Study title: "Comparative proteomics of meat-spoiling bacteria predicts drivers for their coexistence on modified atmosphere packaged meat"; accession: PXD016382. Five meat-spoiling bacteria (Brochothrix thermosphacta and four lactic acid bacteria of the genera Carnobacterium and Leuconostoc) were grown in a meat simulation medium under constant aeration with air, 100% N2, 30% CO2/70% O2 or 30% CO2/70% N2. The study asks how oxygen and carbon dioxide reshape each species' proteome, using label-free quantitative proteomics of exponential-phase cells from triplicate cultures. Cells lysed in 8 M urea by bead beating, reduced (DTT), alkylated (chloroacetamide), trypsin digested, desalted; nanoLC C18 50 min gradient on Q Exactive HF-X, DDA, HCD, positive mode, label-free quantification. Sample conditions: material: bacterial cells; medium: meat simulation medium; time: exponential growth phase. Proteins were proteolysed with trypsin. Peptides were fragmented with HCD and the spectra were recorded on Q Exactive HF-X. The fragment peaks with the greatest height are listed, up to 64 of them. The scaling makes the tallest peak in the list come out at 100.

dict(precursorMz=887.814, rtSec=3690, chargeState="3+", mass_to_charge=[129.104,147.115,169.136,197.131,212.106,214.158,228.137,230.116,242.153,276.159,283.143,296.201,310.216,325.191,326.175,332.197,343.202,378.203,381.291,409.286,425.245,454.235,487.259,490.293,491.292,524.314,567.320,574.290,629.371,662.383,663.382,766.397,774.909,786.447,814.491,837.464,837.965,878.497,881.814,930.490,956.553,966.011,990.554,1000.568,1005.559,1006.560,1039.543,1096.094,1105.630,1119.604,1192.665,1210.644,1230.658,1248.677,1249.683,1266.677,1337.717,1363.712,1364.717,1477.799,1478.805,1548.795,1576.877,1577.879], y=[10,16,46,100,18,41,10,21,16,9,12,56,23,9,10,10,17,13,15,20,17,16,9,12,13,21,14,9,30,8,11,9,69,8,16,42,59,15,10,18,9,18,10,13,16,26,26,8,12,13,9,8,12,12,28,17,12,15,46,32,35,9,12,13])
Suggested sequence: QITQLFASVDNTLTEWGKPTVNAK, 99%
Theoretical neutral mass: 2660.3810 Da
Cleavages seen: 12 of 23
Protein's organism: Leuconostoc gasicomitatum
Observed mass: 2660.420 Da
Annotation: 129.104 (y1-H2O) | 147.115 (y1) | 214.158 (a2) | 242.153 (b2) | 325.191 (b3-H2O) | 326.175 (b3-NH3) | 332.197 (y3) | 343.202 (b3) | 454.235 (b4-NH3) | 567.320 (b5-NH3) | 629.371 (y6) | 814.491 (y8) | 881.814 (prec-H2O+++) | 930.490 (y17++) | 966.011 (y18++) | 1000.568 (y9) | 1039.543 (y19++) | 1096.094 (y20++) | 1210.644 (y22++) | 1230.658 (y11)
Likely also present: VPVIDGSVTELTATLEK/2 at m/z 886.50, with 197.131 (b2) | 276.159 (y2) | 296.201 (b3) | 409.286 (b4) | 490.293 (y4) | 524.314 (b5) | 662.383 (y6) | 1005.559 (y9) | 1248.677 (y12) | 1363.712 (y13)